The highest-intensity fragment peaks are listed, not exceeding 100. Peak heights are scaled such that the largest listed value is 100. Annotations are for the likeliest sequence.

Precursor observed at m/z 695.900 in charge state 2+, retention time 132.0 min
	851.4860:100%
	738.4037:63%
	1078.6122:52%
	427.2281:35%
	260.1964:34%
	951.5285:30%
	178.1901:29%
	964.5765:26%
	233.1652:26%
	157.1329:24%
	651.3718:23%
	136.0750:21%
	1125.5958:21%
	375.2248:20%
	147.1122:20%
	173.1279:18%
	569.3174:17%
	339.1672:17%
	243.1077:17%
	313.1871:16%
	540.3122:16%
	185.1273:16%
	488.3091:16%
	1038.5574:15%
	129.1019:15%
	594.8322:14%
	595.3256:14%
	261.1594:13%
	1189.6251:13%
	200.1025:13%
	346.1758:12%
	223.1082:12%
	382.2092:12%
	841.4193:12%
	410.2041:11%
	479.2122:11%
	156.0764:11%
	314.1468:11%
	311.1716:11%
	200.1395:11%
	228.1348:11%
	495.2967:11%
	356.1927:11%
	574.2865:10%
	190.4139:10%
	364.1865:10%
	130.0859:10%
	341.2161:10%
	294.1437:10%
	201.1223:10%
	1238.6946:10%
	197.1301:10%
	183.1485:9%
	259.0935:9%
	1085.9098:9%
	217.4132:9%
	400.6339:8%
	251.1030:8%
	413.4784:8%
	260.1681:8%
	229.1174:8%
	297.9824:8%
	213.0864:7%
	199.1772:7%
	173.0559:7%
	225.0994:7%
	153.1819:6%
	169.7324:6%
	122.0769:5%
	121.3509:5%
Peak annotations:
| m/z | ion |
|---|---|
| 129.1019 | y1-H2O |
| 130.0859 | y1-NH3 |
| 136.0750 | Imm-Y |
| 147.1122 | y1 |
| 157.1329 | a2 |
| 173.1279 | LS-CO internal |
| 185.1273 | b2 |
| 200.1025 | AQ internal |
| 200.1395 | NI-CO internal |
| 201.1223 | LS internal |
| 223.1082 | SY-CO internal |
| 228.1348 | NI internal |
| 229.1174 | LD internal |
| 243.1077 | QN internal |
| 251.1030 | SY internal |
| 260.1964 | y2 |
| 313.1871 | b3 |
| 314.1468 | AQN internal |
| 341.2161 | NIL internal |
| 346.1758 | LSY-H2O internal |
| 356.1927 | QNI internal |
| 364.1865 | LSY internal |
| 375.2248 | y3 |
| 410.2041 | b4-NH3 |
| 427.2281 | b4 |
| 479.2122 | SYLD internal |
| 488.3091 | y4 |
| 540.3122 | b5 |
| 594.8322 | y10-H2O++ |
| 595.3256 | y10-NH3++ |
| 651.3718 | y5 |
| 738.4037 | y6 |
| 851.4860 | y7 |
| 964.5765 | y8 |
| 1078.6122 | y9 |
Likeliest peptide: LAQNILSYLDLK (almost certain, 99%)
Chemical formula: C64H107N15O19
Monoisotopic mass: 1389.7868 Da
Cleavages seen: 10 of 11
From protein: BAG family molecular chaperone regulator 5 (BAG5, Q9UL15)
Protein positions: 430-441
Taxon: Homo sapiens
Measured neutral mass: 1389.785 Da
Stretches of unproven order: L1-A2

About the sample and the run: The specimen is from Homo sapiens. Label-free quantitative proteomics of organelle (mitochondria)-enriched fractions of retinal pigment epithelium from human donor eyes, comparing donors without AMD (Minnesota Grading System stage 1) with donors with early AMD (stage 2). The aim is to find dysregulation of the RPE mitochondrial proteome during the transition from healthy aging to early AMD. The sample: material: retinal pigment epithelium, organelle-enriched fraction; clinical group: early AMD (Minnesota Grading System stage 2). For digestion, trypsin was used. Recorded on Orbitrap Fusion Lumos.